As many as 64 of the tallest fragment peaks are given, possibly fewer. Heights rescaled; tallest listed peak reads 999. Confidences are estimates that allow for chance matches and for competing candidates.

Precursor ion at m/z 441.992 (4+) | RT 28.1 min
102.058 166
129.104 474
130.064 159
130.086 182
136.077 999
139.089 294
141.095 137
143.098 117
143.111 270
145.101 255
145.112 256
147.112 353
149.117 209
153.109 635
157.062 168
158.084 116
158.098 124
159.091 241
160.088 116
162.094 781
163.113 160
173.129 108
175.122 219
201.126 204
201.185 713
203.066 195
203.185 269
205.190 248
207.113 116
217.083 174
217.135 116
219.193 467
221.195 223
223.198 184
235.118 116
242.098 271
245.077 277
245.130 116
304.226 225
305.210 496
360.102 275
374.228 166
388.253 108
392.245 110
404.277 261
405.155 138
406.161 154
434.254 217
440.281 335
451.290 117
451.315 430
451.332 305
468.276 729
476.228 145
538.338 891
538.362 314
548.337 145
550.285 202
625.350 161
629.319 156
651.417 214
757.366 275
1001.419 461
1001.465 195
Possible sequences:
1. (+304.21)-YSSDEDLLSK(+304.21) | probable
Explained intensity: 21%
Cleavages seen: 5 of 9
Source protein: Allograft inflammatory factor 1 (AIF1, A0ABI7ZBC4)
Residues: 47-56
Species: Felis catus
Order not shown by the fragments: S2-D4, L7-S9
Ions assigned:
  451.32 y1
  440.28 y5 2+
  468.28 b1
  757.37 b4
  1001.42 b6
  136.08 Y immonium
  305.21 tag ion

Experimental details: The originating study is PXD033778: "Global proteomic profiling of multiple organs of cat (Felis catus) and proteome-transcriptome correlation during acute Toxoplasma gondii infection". The sample originates from Felis catus. Sample conditions: time: 7 days post-infection. Cleaved with trypsin. MS used: TripleTOF 5600.